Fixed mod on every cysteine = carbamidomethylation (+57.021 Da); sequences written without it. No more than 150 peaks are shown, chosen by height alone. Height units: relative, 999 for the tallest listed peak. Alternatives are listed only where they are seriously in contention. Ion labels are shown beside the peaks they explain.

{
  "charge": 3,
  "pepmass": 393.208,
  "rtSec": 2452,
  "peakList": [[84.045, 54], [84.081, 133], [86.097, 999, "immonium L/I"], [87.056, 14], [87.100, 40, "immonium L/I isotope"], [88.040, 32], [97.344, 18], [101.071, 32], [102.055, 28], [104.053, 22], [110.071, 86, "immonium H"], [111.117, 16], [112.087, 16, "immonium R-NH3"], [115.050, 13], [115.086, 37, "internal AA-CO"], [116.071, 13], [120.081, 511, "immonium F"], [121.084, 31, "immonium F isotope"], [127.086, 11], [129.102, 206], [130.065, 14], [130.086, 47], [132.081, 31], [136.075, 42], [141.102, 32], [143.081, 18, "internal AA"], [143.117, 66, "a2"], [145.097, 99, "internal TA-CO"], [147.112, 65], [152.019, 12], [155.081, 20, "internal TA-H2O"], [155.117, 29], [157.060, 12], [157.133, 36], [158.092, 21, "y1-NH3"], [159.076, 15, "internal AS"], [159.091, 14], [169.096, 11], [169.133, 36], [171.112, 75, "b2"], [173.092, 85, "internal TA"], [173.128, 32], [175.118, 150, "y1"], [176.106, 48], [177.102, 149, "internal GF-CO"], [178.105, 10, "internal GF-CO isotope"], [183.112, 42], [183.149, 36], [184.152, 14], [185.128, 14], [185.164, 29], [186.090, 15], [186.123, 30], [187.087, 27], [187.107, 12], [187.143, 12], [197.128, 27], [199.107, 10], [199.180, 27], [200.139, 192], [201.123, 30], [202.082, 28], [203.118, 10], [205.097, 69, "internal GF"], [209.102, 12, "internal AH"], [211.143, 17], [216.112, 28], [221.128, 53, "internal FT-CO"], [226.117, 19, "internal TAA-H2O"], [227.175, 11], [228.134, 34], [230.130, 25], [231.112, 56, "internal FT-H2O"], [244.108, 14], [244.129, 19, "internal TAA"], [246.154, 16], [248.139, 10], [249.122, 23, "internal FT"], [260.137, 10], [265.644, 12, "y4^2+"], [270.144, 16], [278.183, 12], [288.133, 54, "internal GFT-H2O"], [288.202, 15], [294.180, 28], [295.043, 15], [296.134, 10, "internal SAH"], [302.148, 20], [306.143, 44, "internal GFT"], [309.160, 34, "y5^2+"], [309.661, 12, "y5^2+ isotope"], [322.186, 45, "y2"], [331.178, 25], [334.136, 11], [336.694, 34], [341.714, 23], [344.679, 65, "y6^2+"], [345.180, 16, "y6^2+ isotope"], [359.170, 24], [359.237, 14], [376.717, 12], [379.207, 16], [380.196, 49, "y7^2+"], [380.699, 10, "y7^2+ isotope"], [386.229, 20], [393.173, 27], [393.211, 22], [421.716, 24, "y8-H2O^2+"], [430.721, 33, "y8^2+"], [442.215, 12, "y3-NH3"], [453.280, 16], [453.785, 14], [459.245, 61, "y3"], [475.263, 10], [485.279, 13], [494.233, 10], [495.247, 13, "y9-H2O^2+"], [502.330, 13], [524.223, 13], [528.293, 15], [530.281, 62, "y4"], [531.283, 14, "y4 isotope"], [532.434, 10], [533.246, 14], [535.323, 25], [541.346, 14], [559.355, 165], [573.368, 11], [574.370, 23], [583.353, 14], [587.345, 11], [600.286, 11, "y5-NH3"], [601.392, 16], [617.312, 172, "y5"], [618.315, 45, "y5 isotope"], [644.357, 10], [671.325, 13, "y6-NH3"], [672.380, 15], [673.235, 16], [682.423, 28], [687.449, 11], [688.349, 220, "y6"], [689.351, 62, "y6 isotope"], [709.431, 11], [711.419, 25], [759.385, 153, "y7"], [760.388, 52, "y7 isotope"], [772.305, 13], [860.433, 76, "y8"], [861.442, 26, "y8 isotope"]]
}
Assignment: LGFTAASAHFR (prob. 99%)
Modified residues: none; Theoretical neutral mass: 1176.6040 Da; Measured neutral mass: 1176.602 Da; Residues the ladder does not order: L1-G2

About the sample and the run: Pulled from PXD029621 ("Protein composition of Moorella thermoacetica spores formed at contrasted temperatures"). The sample analysed here came from Moorella thermoacetica ATCC 39073. The proteins had been digested by trypsin. Setup: Exactive Plus, HCD.